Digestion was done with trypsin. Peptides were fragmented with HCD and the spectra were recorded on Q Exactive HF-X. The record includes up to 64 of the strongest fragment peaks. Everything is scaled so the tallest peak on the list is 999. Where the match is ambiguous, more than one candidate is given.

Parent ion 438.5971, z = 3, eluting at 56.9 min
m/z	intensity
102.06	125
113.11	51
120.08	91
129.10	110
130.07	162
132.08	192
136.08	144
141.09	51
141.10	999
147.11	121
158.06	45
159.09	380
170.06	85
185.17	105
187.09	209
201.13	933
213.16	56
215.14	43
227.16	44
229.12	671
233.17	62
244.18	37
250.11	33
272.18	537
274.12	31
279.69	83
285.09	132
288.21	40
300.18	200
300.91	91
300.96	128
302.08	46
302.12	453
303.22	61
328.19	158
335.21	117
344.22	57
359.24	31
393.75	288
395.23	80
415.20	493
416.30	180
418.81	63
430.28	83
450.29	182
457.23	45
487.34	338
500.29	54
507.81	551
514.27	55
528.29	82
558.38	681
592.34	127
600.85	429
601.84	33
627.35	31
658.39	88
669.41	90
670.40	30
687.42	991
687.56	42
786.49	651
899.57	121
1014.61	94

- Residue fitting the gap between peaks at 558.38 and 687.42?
  Spacing 129.04 -> glutamate (E), residue mass 129.04.

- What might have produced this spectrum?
  LWDIVEAALRK - high

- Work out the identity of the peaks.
  102.06 imm(E), 129.10 y1-H2O, 147.11 y1, 159.09 imm(W), 185.17 IV-CO internal, 201.13 DI-CO internal, 213.16 IV internal, 229.12 DI internal, 244.18 y4++, 272.18 a2, 274.12 WD-CO internal, 279.69 y5++, 300.18 b2, 302.12 WD internal, 303.22 y2, 328.19 DIV internal, 335.21 y6-H2O++, 344.22 y6++, 393.75 y7++, 415.20 b3, 416.30 y3, 450.29 y8++, 457.23 DIVE internal, 487.34 y4, 507.81 y9++, 514.27 WDIV internal, 528.29 b4, 558.38 y5, 592.34 y10-NH3++, 600.85 y10++, 627.35 b5, 669.41 y6-H2O, 670.40 y6-NH3, 687.42 y6, 786.49 y7, 899.57 y8, 1014.61 y9

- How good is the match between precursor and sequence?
  The error is +14.6 ppm, given a calculated m/z of 438.5907.

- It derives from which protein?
  Nitroreductase (CKN69_10415, A0A2R8A0D6, Carnobacterium divergens), residues 62 to 72 (shared; other genes: 1).

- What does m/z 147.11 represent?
  The peak at m/z 147.11 is the ion y1, which here means the last residue (K), charge 1+.

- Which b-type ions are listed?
  b2, b3, b4 and b5.